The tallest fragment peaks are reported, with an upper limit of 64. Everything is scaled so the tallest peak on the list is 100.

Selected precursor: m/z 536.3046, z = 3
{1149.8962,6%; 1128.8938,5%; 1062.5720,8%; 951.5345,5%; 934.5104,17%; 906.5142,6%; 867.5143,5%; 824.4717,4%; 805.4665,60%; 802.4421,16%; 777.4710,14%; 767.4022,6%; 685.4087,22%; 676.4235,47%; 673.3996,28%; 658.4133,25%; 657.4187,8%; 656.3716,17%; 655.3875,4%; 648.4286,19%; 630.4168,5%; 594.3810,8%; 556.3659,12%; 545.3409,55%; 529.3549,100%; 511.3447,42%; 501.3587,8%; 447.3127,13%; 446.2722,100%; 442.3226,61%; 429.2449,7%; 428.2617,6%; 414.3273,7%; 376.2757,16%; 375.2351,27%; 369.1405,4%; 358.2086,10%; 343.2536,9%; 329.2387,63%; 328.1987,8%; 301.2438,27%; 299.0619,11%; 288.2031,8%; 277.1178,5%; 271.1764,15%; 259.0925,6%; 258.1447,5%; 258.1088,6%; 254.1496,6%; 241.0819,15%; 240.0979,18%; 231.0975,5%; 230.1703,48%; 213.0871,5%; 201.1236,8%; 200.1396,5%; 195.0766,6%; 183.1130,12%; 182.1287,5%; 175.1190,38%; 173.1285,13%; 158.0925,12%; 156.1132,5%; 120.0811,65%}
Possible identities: {"[+229.1629]-VISFEEQVASIR": "firm, 99%"}
Elemental formula: C69[13C]4H120N17[15N]O22; Theoretical neutral mass: 1605.8929 Da; Precursor mass error: -0.6 ppm; Explained intensity: 86%; Bonds covered: 11 of 11; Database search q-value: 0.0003; Source protein: COP9 signalosome complex subunit 4 (COPS4, Q9BT78); Order not shown by the fragments: none
Peak labels: immonium F (120.0811), y(1)-17 (158.0925), internal-IS-28 (173.1285), y(1) (175.1190), internal-IS-18 (183.1130), internal-IS (201.1236), whole tag (230.1703), internal-EE-28 (231.0975), internal-EQ-18 (240.0979), internal-EE-18 (241.0819), internal-EQ (258.1088), internal-VAS (258.1447), internal-EE (259.0925), y(2)-17 (271.1764), internal-FE (277.1178), y(2) (288.2031), a(1) (301.2438), y(6)-18^2+ (328.1987), b(1) (329.2387), y(3)-17 (358.2086), y(3) (375.2351), a(2) (414.3273), y(4)-18 (428.2617), y(4)-17 (429.2449), b(2) (442.3226), y(4) (446.2722), a(3) (501.3587), b(3)-18 (511.3447), b(3) (529.3549), y(5) (545.3409), a(4) (648.4286), y(6)-18 (655.3875), y(6)-17 (656.3716), b(4)-18 (658.4133), y(6) (673.3996), b(4) (676.4235), a(5) (777.4710), y(7) (802.4421), b(5) (805.4665), a(6) (906.5142), b(6) (934.5104), b(7) (1062.5720)

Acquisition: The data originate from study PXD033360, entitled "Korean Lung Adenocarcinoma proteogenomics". The sample analysed here came from Homo sapiens. Conditions of this sample: material: lung tissue; clinical group: never-smoker lung adenocarcinoma without EGFR or ALK alteration; extract: tryptic peptides, high-pH reversed-phase fraction, global proteome; fraction: 21. The peptides come from proteins digested with trypsin. Fragmentation: HCD; instrument: Q Exactive.